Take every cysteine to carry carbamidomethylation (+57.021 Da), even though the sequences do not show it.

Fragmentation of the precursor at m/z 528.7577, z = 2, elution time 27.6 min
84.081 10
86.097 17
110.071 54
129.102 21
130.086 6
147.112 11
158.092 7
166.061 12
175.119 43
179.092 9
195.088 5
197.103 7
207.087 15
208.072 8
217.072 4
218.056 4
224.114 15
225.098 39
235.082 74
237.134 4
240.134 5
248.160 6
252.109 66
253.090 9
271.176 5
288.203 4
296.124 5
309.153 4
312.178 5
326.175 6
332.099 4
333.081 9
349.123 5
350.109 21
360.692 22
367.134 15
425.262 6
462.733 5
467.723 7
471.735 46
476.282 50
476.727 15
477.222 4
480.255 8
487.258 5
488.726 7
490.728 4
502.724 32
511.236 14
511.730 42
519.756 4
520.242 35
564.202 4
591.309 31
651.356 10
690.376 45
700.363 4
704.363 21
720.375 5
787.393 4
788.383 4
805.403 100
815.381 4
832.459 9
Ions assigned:
* 175.119 = y1 +R
* 288.203 = y2 +I
* 476.282 = y4 +ST
* 591.309 = y5 +D
* 690.376 = y6 +V
* 805.403 = y7 +D
* 471.735 = y8 2+ +H
* 252.109 = b2 +NH
* 367.134 = b3 +D
* 158.092 = y1-NH3
* 271.176 = y2-NH3
* 787.393 = y7-H2O
* 788.383 = y7-NH3
* 462.733 = y8-H2O 2+
* 235.082 = b2-NH3
* 349.123 = b3-H2O
* 350.109 = b3-NH3
* 564.202 = b5-NH3
* 224.114 = a2
* 519.756 = precursor-H2O 2+
* 520.242 = precursor-NH3 2+
* 225.098 = int HD-CO
* 253.090 = int HD
* 86.097 = imm(L/I)
* 110.071 = imm(H)
Putative peptide: NHDVDSTIR (near certain, 99%)
Modifications: none; Chemical formula: C42H69N15O17; Mass error: +1.2 ppm; Bond coverage: 7 of 8; Precursor neutral mass: 1055.501 Da; Order not shown by the fragments: S6-T7

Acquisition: Species sampled: Mus musculus. The study asks how Anks3 mediates cilia-dependent polycystin signaling in the kidney. Anks3 was immunoprecipitated from primary kidney cell cultures of an inducible Pkd1 conditional mouse line, with (Pkd1 knockout) or without (wild type) in vitro doxycycline induction, three mice each. The Anks3 interactors and phosphorylation changes were compared by label-free proteomics. The protease used was trypsin. The data come from Q Exactive Plus.